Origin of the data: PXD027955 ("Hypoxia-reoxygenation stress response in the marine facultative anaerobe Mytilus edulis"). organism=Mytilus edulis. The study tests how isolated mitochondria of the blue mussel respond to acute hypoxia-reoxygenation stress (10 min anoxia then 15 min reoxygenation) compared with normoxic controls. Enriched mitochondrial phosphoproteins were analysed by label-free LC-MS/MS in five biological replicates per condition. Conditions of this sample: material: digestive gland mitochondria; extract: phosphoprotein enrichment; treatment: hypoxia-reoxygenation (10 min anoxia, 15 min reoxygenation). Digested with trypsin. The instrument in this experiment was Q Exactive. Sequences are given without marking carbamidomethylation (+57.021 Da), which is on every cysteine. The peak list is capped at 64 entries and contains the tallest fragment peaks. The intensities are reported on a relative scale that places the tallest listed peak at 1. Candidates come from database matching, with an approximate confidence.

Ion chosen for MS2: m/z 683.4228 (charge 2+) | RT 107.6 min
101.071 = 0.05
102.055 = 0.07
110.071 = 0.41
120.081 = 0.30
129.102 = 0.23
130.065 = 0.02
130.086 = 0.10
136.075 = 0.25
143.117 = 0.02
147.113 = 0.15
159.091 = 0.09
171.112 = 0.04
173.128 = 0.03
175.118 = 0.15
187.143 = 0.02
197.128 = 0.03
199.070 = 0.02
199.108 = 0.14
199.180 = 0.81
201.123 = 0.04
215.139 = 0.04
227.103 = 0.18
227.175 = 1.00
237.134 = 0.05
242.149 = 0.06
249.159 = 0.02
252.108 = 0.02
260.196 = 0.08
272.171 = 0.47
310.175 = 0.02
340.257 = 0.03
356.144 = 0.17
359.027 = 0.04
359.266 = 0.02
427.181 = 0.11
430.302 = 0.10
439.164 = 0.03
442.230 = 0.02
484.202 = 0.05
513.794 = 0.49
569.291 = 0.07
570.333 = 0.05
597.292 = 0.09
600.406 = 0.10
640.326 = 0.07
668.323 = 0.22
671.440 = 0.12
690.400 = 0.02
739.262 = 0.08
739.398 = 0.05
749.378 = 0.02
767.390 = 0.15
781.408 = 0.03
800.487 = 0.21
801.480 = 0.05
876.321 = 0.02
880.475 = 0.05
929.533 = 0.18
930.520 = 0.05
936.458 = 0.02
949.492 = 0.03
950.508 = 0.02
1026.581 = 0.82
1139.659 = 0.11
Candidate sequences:
#1 IIIPEEAGLAVLK, 0.95
Formula: C64H112N14O18
Calculated mass: 1364.8279 Da
Share of listed intensity explained: 63%
Bonds covered: 10 of 12
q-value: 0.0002
Neutral mass: 1364.831 Da
Ions assigned: imm(E) (102.055) | y1-H2O (129.102) | y1-NH3 (130.086) | int(GL-CO) (143.117) | y1 (147.113) | int(GL) (171.112) | int(PE-CO) (199.108) | a2 (199.180) | int(PE) (227.103) | b2 (227.175) | int(AGL) (242.149) | y2 (260.196) | b3 (340.257) | int(PEE) (356.144) | y3 (359.266) | int(PEEA) (427.181) | y4 (430.302) | int(PEEAG) (484.202) | y10++ (513.794) | y11++ (570.333) | y6 (600.406) | y7 (671.440) | y8 (800.487) | y9 (929.533) | y10 (1026.581) | y11 (1139.659)